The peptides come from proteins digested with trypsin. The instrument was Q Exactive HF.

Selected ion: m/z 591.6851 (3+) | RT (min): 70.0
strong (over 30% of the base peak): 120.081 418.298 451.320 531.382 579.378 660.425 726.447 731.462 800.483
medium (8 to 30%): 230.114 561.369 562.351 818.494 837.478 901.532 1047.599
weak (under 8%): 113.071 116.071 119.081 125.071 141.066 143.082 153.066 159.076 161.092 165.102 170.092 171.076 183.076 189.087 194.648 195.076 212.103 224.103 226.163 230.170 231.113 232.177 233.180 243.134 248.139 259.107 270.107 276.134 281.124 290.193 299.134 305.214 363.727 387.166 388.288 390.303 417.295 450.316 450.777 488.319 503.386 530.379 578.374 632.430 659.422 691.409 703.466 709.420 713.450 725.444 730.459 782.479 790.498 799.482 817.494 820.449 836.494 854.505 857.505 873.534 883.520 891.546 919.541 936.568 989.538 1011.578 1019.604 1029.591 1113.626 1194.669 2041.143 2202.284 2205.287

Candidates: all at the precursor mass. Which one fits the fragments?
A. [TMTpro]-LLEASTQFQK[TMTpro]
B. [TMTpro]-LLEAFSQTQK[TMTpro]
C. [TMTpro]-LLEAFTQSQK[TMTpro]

Choose A, [TMTpro]-LLEASTQFQK[TMTpro].

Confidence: 0.99
Peaks accounted for:
- immonium F, 120.081
- internal AS-H2O, 141.066
- internal AS, 159.076
- internal ST-CO, 161.092
- internal ST-H2O, 171.076
- internal ST, 189.087
- internal TQ-H2O, 212.103
- y1²⁺, 226.163
- internal TQ, 230.114
- internal LE, 243.134
- internal QF-CO, 248.139
- internal QF, 276.134
- y2²⁺, 290.193
- whole tag, 305.214
- y3²⁺, 363.727
- a1, 390.303
- b1, 418.298
- y1, 451.320
- a2, 503.386
- b2, 531.382
- y2-H2O, 561.369
- y2-NH3, 562.351
- y2, 579.378
- a3, 632.430
- b3, 660.425
- a4, 703.466
- y3-NH3, 709.420
- b4-H2O, 713.450
- y3, 726.447
- b4, 731.462
- a5, 790.498
- b5-H2O, 800.483
- b5, 818.494
- y4-H2O, 836.494
- y4-NH3, 837.478
- y4, 854.505
- a6, 891.546
- b6-H2O, 901.532
- b6, 919.541
- a7, 1019.604
- b7-H2O, 1029.591
- b7, 1047.599
- y7, 1113.626
- b8, 1194.669